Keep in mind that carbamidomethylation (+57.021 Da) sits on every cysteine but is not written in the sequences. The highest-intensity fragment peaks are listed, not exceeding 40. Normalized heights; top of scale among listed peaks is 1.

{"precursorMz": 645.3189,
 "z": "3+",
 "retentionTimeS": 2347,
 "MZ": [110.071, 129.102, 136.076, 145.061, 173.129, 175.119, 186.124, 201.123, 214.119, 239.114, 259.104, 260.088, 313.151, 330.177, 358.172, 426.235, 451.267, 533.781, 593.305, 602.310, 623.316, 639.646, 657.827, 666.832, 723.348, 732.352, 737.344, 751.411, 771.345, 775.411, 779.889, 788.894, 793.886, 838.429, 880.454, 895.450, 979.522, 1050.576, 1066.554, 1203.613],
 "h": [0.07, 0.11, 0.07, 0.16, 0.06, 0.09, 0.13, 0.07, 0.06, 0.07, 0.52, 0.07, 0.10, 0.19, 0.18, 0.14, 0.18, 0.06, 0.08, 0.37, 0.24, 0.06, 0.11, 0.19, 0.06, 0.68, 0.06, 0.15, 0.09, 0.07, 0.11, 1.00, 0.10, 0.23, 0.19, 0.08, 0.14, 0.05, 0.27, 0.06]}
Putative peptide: SGNVLMEHSVEKGDIYR (99%)
Molecular formula: C82H132N24O28S | Calculated monoisotopic mass: 1932.9364 Da | Mass error: -0.8 ppm | Share of listed intensity explained: 85% | Cleavages seen: 13 of 16 | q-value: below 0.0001 | Protein: Isocitrate dehydrogenase [NADP] (icd, A0AA86ANI6) | Location: 444-460 | Neutral mass: 1932.935 Da | Stretches of unproven order: S1-G2, G13-D14, I15-Y16
Assignments: [(788.894, "y13^2"), (732.352, "y12^2"), (259.104, "b3"), (602.310, "y10^2"), (1066.554, "y9"), (623.316, "y5"), (838.429, "y14^2"), (330.177, "a4"), (666.832, "y11^2"), (880.454, "y7"), (358.172, "b4"), (451.267, "y3"), (145.061, "b2"), (751.411, "y6"), (979.522, "y8"), (186.124, "int KG"), (779.889, "y13-H2O^2"), (657.827, "y11-H2O^2"), (175.119, "y1"), (593.305, "y10-H2O^2"), (895.450, "y15^2"), (136.076, "imm(Y)"), (110.071, "imm(H)"), (723.348, "y12-H2O^2"), (533.781, "y9^2"), (1203.613, "y10"), (639.646, "parent-NH3^3"), (214.119, "int NV")]

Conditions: Species in the dataset: Sulfurospirillum multivorans and Sulfurospirillum cavolei NBRC 109482. Recorded for this sample: material: cells; extract: crude extract, short SDS gel cleanup. Protease for the digest: trypsin. These are HCD spectra acquired on Orbitrap Fusion.